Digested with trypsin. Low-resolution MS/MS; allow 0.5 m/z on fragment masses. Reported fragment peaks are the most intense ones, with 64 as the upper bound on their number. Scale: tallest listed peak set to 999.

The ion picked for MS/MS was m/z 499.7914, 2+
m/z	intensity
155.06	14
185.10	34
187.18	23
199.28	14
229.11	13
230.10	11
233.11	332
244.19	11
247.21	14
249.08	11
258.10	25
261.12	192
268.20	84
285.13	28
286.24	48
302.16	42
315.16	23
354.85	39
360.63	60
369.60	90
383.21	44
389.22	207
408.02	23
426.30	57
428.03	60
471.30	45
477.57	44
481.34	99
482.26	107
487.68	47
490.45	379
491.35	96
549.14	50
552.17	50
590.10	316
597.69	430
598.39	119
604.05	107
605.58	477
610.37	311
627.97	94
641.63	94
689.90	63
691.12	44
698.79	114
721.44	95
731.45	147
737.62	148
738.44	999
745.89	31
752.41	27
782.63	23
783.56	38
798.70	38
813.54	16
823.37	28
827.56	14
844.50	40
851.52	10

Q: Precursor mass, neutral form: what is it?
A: In daltons, 997.568, from (m/z − 1.00728) × 2.

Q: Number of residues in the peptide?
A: A total of 8 residues.

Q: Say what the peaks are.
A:
* 233.11 = a2
* 261.12 = b2
* 268.20 = y2
* 369.60 = y6^2
* 383.21 = y3
* 389.22 = b3
* 426.30 = y7^2
* 490.45 = prec-H2O^2
* 598.39 = b5-H2O
* 610.37 = y5
* 721.44 = y6-NH3
* 731.45 = b6
* 738.44 = y6
* 844.50 = b7

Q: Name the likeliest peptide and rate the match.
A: FIQINDIK[Label:13C(6)15N(2)] (prob. 99%)

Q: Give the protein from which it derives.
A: Uncharacterized protein (NWMN_1197, A0A0H3K7U2), residues 102 to 109.

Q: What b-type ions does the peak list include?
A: b2, b3, b6 and b7.

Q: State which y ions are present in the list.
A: y2, y3, y5, y6 and y7.

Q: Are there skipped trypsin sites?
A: There are none.